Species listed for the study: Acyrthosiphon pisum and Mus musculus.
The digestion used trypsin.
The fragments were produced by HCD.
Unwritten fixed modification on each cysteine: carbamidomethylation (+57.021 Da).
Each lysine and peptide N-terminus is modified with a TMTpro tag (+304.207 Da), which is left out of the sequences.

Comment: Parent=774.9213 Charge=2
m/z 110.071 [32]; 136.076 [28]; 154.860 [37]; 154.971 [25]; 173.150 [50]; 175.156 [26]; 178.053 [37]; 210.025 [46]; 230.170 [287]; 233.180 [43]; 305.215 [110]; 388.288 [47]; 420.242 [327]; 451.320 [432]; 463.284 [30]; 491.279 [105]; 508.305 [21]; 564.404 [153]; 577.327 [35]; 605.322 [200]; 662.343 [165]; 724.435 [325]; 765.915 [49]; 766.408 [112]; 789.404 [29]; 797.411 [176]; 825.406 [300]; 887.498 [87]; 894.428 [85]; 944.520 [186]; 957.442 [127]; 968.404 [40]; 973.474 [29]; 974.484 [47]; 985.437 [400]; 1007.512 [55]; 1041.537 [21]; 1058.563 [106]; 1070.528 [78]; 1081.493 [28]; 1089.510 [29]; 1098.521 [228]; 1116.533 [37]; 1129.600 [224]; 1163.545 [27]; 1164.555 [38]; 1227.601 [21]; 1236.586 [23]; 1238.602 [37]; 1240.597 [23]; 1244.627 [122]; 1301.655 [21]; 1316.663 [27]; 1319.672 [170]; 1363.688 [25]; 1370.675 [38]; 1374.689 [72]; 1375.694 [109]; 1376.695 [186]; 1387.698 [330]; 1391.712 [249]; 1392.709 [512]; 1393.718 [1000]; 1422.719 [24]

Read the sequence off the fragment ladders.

The 2+ precursor ion, m/z 774.9213, has neutral mass 1547.828 Da.

We read the y series from the C-terminus, starting from water plus a proton (19.018):
y1 451.320: +432.302 = K(+304.21)
y2 564.404: +113.084 = L/I
y3 724.435: +160.031 = C(+57.02)
y4 887.498: +163.063 = Y
y5 944.520: +57.022 = G
y6 1058.563: +114.043 = N
y7 1129.600: +71.037 = A
Difference between MH+ and the last y ion: 419.24 = D with the terminal +304.21

With a proton (1.007) as the starting point, the b ladder from the N-terminus reads:
b1 420.242: +419.235 = D with the terminal +304.21
b2 491.279: +71.037 = A
b3 605.322: +114.043 = N
b4 662.343: +57.021 = G
b5 825.406: +163.063 = Y
b6 985.437: +160.031 = C(+57.02)
b7 1098.521: +113.084 = L/I
Step from the final b ion to the whole peptide (MH+ - H2O): 432.30 = K(+304.21)

The peptide assignment is DANGYCIK, for which the calculated mass is 1547.826 Da. Telling L from I takes more than these masses.

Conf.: 99%
What each peak is: 451.320 (y1 +K), 564.404 (y2 +I), 724.435 (y3 +C), 887.498 (y4 +Y), 944.520 (y5 +G), 1058.563 (y6 +N), 1129.600 (y7 +A), 420.242 (b1 +D), 491.279 (b2 +A), 605.322 (b3 +N), 662.343 (b4 +G), 825.406 (b5 +Y), 985.437 (b6 +C), 1098.521 (b7 +I), 1041.537 (y6-NH3), 968.404 (b6-NH3), 1081.493 (b7-NH3), 463.284 (a2), 577.327 (a3), 797.411 (a5), 957.442 (a6), 1070.528 (a7), 765.915 (precursor-H2O++), 766.408 (precursor-NH3++), 136.076 (imm(Y)), 305.215 (tag ion)